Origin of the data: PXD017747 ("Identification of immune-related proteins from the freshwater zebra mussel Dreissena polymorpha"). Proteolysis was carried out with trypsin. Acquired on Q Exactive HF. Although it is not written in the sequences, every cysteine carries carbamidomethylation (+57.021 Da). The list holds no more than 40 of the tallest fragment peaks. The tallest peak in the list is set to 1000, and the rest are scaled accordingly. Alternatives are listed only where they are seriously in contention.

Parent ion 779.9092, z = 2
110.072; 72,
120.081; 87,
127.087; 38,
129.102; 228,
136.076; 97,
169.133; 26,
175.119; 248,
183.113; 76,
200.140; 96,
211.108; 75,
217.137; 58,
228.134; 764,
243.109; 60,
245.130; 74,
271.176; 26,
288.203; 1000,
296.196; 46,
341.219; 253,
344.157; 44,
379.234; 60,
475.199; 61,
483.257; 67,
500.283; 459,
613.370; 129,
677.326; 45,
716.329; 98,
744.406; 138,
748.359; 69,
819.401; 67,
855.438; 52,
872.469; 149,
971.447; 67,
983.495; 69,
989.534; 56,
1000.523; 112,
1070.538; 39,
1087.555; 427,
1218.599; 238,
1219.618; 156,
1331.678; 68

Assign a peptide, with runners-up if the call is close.
LNLMSQQMIPDLR (near certain, 99%)

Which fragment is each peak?
175.119 y1 | 288.203 y2 | 500.283 y4 | 613.370 y5 | 744.406 y6 | 872.469 y7 | 1000.523 y8 | 1087.555 y9 | 1218.599 y10 | 1331.678 y11 | 228.134 b2 | 341.219 b3 | 271.176 y2-NH3 | 483.257 y4-NH3 | 855.438 y7-NH3 | 983.495 y8-NH3 | 1070.538 y9-NH3 | 211.108 b2-NH3 | 200.140 a2 | 217.137 int. LM-CO | 245.130 int. LM | 344.157 int. SQQ | 475.199 int. MSQQ

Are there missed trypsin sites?
It has none.

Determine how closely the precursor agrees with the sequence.
Error in ppm: +2.0 (calculated m/z 779.9076).